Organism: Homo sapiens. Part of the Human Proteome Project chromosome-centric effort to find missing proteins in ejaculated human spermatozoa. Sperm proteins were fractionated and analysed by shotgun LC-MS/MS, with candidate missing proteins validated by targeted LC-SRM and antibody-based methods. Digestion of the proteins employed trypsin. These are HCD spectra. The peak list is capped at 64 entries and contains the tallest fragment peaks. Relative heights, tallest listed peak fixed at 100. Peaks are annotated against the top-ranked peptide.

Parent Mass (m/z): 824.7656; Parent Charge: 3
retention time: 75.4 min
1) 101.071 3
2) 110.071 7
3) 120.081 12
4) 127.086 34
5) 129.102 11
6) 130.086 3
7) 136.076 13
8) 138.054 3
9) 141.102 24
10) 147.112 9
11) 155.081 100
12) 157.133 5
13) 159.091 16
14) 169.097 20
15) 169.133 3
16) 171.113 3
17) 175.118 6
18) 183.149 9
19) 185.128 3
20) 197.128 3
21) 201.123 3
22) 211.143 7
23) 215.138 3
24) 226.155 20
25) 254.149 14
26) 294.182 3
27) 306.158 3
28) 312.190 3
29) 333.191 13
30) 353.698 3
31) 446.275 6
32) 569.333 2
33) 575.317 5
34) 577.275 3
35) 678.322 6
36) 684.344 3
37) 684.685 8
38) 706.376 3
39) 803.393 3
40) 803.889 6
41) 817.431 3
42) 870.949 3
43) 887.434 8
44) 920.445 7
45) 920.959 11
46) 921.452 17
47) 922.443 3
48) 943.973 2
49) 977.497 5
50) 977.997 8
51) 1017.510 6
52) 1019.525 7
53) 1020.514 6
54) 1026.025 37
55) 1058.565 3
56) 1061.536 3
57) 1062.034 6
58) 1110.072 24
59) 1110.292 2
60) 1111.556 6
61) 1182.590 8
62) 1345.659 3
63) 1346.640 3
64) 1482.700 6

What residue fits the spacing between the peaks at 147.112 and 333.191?
A residue mass of 186.079, that of tryptophan (W), matches the observed gap of 186.079.

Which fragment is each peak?
147.112 → y(1)
333.191 → y(2)
446.275 → y(3)
575.317 → y(4)
817.431 → y(6)
1019.525 → y(8)
1182.590 → y(9)
1345.659 → y(10)
1482.700 → y(11)
920.959 → y(15)^2
977.497 → y(16)^2
1026.025 → y(17)^2
1061.536 → y(18)^2
1110.072 → y(19)^2
155.081 → b(2)
254.149 → b(3)
129.102 → y(1)-H2O
130.086 → y(1)-NH3
1017.510 → y(17)-NH3^2
127.086 → a(2)
226.155 → a(3)
141.102 → internal PA-CO
169.097 → internal PA
169.133 → internal PV-CO
171.113 → internal GL
183.149 → internal PL-CO
197.128 → internal PV
211.143 → internal PL
215.138 → internal LT
294.182 → internal PVP
312.190 → internal PLT
577.275 → internal LHYY
110.071 → imm. H
136.076 → imm. Y
159.091 → imm. W
977.997 → y(16)^2 13C
1062.034 → y(18)^2 13C

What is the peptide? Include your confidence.
GPVPAPLTSGLHYYTTLEELWK
Confidence in the match: very high, 99%

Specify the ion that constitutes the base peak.
At m/z 155.081: b(2), corresponding to the first 2 residues (GP), charge 1+.

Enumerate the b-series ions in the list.
b2 and b3.

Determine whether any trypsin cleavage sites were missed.
None.